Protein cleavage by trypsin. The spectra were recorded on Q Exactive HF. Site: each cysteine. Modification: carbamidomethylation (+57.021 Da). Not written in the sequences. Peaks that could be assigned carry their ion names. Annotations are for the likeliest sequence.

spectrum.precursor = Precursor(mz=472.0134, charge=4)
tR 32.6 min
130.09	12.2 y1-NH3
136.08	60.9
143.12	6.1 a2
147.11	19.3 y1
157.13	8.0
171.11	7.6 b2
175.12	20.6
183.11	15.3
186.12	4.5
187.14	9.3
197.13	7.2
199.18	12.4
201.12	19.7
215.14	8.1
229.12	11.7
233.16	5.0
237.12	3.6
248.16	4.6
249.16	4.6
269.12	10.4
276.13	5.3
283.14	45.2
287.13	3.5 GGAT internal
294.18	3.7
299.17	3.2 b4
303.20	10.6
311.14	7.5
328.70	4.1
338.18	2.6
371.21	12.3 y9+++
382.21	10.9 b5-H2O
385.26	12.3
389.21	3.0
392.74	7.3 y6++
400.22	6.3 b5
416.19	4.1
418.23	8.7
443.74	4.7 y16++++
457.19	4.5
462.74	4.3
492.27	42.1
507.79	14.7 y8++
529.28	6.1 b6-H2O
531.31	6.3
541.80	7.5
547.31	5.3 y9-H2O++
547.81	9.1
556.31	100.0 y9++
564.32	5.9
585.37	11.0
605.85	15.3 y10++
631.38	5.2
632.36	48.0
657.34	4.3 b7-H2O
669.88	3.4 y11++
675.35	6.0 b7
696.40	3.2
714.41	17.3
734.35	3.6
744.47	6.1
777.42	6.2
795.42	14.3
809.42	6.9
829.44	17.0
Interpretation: IGGATFQVPTEIRPDRK (prob. 99%)
Calculated mass: 1884.0217 Da
Share of listed intensity explained: 32%
Backbone bonds with an ion: 10 of 16
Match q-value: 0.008
Neutral mass: 1884.024 Da